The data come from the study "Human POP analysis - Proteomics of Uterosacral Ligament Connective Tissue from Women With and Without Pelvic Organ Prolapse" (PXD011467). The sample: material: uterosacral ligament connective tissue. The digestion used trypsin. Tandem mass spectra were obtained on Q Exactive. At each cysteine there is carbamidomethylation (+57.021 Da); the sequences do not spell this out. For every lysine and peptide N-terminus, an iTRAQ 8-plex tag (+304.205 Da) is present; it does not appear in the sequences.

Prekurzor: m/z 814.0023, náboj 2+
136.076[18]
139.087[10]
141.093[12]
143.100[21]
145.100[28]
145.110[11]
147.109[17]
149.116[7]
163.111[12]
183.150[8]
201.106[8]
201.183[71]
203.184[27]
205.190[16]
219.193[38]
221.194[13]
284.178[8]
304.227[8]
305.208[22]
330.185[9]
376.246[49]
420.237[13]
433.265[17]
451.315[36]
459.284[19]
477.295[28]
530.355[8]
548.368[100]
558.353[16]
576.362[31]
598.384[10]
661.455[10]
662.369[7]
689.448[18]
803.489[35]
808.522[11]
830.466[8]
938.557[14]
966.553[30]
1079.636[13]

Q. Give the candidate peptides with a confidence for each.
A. ATVLNYLPK
Certainty: 99%

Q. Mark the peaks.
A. 451.315 -> y_1; 548.368 -> y_2; 661.455 -> y_3; 938.557 -> y_5; 376.246 -> b_1; 477.295 -> b_2; 576.362 -> b_3; 689.448 -> b_4; 803.489 -> b_5; 966.553 -> b_6; 1079.636 -> b_7; 530.355 -> y_2-H2O; 459.284 -> b_2-H2O; 558.353 -> b_3-H2O; 136.076 -> immonium Y

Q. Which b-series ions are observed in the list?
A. b1, b2, b3, b4, b5, b6 and b7.

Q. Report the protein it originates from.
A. Pregnancy zone protein (PZP, P20742), residues 818 to 826 (shared; other genes: 2).

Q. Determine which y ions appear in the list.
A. y1, y2, y3 and y5.